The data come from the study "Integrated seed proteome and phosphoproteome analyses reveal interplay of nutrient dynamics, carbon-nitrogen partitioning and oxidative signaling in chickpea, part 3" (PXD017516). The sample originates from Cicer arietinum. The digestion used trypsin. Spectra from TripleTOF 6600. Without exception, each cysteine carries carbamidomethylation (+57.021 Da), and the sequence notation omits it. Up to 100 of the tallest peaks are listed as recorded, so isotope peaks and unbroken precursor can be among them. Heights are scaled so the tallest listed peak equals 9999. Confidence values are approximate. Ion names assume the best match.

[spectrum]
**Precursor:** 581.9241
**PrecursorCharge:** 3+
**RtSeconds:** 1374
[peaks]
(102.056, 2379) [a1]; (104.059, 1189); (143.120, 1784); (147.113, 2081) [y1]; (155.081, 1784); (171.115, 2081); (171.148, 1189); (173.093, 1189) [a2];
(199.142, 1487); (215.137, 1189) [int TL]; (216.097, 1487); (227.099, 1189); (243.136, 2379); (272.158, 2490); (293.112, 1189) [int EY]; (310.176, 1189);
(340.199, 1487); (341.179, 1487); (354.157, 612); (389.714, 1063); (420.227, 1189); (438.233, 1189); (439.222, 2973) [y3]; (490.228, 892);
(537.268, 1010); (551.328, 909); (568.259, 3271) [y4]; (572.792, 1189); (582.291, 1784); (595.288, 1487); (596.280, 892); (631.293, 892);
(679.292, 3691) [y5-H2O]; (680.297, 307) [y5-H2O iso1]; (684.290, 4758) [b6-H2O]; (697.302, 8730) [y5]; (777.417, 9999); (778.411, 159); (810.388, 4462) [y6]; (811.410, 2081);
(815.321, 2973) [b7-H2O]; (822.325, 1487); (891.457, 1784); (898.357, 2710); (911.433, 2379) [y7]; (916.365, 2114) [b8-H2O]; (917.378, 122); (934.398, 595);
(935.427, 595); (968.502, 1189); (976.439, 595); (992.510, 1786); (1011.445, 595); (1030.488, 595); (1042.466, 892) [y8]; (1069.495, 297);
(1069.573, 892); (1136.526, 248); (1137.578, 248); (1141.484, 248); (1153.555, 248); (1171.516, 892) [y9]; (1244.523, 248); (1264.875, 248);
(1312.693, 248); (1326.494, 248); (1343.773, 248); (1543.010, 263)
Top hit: EAEDKEMTLEEYEK
How sure: 99%
Modified residues: none
Calculated monoisotopic mass: 1742.7557 Da
Mass error: -3.0 ppm
Protein's organism: Cicer arietinum